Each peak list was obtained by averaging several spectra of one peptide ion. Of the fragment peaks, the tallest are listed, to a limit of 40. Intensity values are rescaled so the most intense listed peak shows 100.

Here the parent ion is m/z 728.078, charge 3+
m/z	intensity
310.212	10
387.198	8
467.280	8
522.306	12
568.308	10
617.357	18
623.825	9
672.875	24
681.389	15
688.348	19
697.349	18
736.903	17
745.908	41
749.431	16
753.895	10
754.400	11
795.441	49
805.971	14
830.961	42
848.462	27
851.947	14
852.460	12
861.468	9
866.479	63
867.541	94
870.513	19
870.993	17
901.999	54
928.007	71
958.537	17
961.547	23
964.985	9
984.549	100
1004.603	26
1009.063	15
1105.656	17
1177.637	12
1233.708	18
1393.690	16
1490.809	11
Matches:
  TLIDELNLLRESANAIQLR [very likely, 90%]
Modifications: none
Molecular formula: C94H164N28O31
Intensity explained: 21%
Backbone bonds with an ion: 4 of 18
Source protein: Probable protein kinase UbiB (ubiB, P0A6A0)
Residues: 199-217
Stretches of unproven order: T1-L2, D4-E5, N7-R19
Interpreted peaks: 310.212 b3-H2O; 749.431 y13 2+; 805.971 y14 2+; 928.007 y16 2+; 984.549 y17 2+

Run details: Sample species: Escherichia coli. The fragmentation method was HCD.